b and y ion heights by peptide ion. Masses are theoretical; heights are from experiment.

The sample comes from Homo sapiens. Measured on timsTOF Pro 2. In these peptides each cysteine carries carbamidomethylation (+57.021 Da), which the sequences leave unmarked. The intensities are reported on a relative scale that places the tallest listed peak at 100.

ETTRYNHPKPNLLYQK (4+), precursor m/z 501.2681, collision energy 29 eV
(875.499,100) "y(7)"; (438.235,93) "y(3)"; (564.283,86) "b(9)++"; (275.171,80) "y(2)"
(551.319,67) "y(4)"; (669.831,64) "b(11)++"; (438.253,58) "y(7)++"; (1003.594,57) "y(8)"
(726.373,55) "b(12)++"; (765.353,53) "b(6)"; (782.915,40) "b(13)++"; (778.446,39) "y(6)"
(902.411,27) "b(7)"; (664.403,27) "y(5)"; (619.356,16) "y(10)++"

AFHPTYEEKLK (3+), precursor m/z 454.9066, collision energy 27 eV
(554.272,100) "b(5)"; (646.377,94) "y(5)"; (572.803,89) "y(9)++"; (517.334,80) "y(4)"
(504.274,78) "y(8)++"; (388.292,74) "y(3)"; (809.440,67) "y(6)"; (1007.541,53) "y(8)"
(717.336,45) "b(6)"; (910.488,40) "y(7)"; (453.224,32) "b(4)"; (846.378,32) "b(7)"
(356.172,24) "b(3)"

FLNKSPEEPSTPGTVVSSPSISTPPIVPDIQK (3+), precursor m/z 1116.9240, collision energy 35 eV
(699.404,100) "y(6)"; (792.899,80) "b(15)++"; (932.525,76) "y(18)++"; (503.800,75) "y(9)++"
(746.424,68) "y(14)++"; (1060.086,51) "y(21)++"; (1121.566,47) "b(22)++"; (1375.218,46) "b(27)++"
(600.335,46) "y(5)"; (1394.789,43) "y(13)"; (1230.600,37) "b(11)"; (909.540,35) "y(8)"
(945.468,27) "b(8)"; (1006.593,22) "y(9)"

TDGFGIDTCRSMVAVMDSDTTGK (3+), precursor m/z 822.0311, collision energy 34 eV
(671.282,100) "b(12)++"; (937.408,89) "y(17)++"; (1182.019,87) "y(22)++"; (756.334,82) "b(14)++"
(406.230,81) "y(4)"; (720.816,81) "b(13)++"; (829.371,79) "y(15)++"; (671.305,78) "y(13)++"
(723.316,76) "y(7)"; (274.103,75) "b(3)"; (562.269,75) "y(11)++"; (854.356,70) "y(8)"
(706.304,66) "b(7)"; (805.869,66) "b(15)++"; (1022.461,64) "y(19)++"; (1095.995,63) "y(20)++"
(217.082,60) "b(2)"; (421.172,60) "b(4)"; (478.193,56) "b(5)"; (1341.556,53) "b(12)"
(477.216,53) "y(9)++"; (1124.506,49) "y(21)++"; (928.902,47) "b(17)++"; (1123.530,39) "y(11)"
(1210.516,39) "b(11)"; (591.277,36) "b(6)"; (1130.980,35) "b(21)++"; (953.424,30) "y(9)"
(605.761,6) "b(11)++"; (1024.462,6) "y(10)"

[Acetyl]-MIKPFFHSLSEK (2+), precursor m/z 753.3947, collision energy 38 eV
(1230.634,100) "b(10)"; (363.187,89) "y(3)"; (563.304,87) "y(5)"; (1219.647,69) "y(10)"
(1091.552,66) "y(9)"; (1359.677,58) "b(11)"; (994.499,53) "y(8)"; (700.362,40) "y(6)"
(1332.731,40) "y(11)"; (847.431,34) "y(7)"

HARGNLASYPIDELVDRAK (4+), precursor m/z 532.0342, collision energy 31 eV
(360.699,100) "b(7)++"; (489.278,88) "y(4)"; (945.500,83) "y(8)"; (374.251,79) "y(3)"
(485.746,79) "b(9)++"; (588.346,70) "y(5)"; (807.422,70) "b(8)"; (534.273,56) "b(10)++"
(970.485,54) "b(9)"; (294.677,53) "y(5)++"; (712.849,52) "b(13)++"; (415.740,51) "y(7)++"
(648.328,50) "b(12)++"; (701.430,44) "y(6)"; (365.204,43) "b(3)"; (473.254,43) "y(8)++"
(351.219,42) "y(6)++"; (536.269,42) "b(5)"; (268.638,41) "b(5)++"; (720.390,39) "b(7)"
(325.180,37) "b(6)++"; (703.370,37) "y(12)++"; (578.322,35) "y(10)++"; (404.215,35) "b(8)++"
(830.473,27) "y(7)"; (1155.637,26) "y(10)"; (590.815,22) "b(11)++"; (649.353,22) "b(6)"
(876.439,14) "b(16)++"; (1058.584,8) "y(9)"

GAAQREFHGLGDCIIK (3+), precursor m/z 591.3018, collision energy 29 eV
(620.297,100) "b(12)++"; (644.821,91) "y(11)++"; (700.312,82) "b(13)++"; (756.854,82) "b(14)++"
(875.466,77) "y(8)"; (449.220,72) "b(8)++"; (534.273,68) "b(10)++"; (562.783,62) "b(11)++"
(705.360,62) "y(6)"; (580.300,58) "y(10)++"; (648.339,58) "y(5)"; (822.420,56) "y(14)++"
(613.305,52) "b(6)"; (813.396,50) "b(15)++"; (438.236,50) "y(8)++"; (477.731,49) "b(9)++"
(760.374,45) "b(7)"; (786.901,40) "y(13)++"; (506.766,39) "y(9)++"; (897.433,39) "b(8)"
(484.263,34) "b(5)"; (818.444,30) "y(7)"; (533.312,27) "y(4)"; (1067.538,26) "b(10)"
(1012.524,22) "y(9)"; (260.197,15) "y(2)"